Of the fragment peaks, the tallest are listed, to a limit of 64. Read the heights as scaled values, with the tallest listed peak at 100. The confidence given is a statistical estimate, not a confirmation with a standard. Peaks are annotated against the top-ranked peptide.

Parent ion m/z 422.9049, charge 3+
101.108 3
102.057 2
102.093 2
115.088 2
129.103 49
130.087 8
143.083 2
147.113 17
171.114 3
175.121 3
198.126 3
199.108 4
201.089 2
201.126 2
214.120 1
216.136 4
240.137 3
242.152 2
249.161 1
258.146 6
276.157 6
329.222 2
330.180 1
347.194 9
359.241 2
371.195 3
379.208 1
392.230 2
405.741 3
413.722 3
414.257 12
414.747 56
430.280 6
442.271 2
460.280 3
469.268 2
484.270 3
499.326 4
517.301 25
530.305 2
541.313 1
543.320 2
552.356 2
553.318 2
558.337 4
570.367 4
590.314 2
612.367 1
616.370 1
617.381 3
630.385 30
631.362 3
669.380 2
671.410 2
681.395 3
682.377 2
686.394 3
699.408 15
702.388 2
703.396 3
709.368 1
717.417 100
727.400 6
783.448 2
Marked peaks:
  175.121 y1
  359.241 y3
  430.280 y4
  558.337 y5
  686.394 y7
  783.448 y8
  392.230 y8++
  469.268 y10++
  216.136 b2
  330.180 b3
  214.120 b4++
  709.368 b8
  541.313 y5-NH3
  669.380 y7-NH3
  198.126 b2-H2O
  199.108 b2-NH3
  101.108 immonium K
Sequences that fit:
#1 SKNPGPGAQAAIR (90%)
Mods: none | Calculated monoisotopic mass: 1265.6840 Da | Intensity explained: 10% | Bonds covered: 9 of 12 | From protein: Small ribosomal subunit protein uS11 (rps11, Q6LXM9) | Residues: 82-94 | Neutral mass: 1265.693 Da
Probable second peptide in the scan: KSIGLAEK, 2+, precursor 423.26. Ions: y1 147.113, y2 276.157, b3 329.222, y3 347.194, y4 460.280, b5 499.326, y5 517.301, b6 570.367, y6 630.385, b7 699.408, y7 717.417

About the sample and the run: The study covers Nitratidesulfovibrio vulgaris str. Hildenborough and Methanococcus maripaludis S2. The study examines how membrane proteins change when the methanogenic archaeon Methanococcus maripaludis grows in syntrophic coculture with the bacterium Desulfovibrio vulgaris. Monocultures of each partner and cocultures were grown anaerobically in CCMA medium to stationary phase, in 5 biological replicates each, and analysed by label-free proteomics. Recorded for this sample: material: whole cells; medium: CCMA medium, anaerobic, 37 °C; time: stationary phase. Protease for the digest: trypsin. Fragmentation: HCD; instrument: Orbitrap Exploris 480.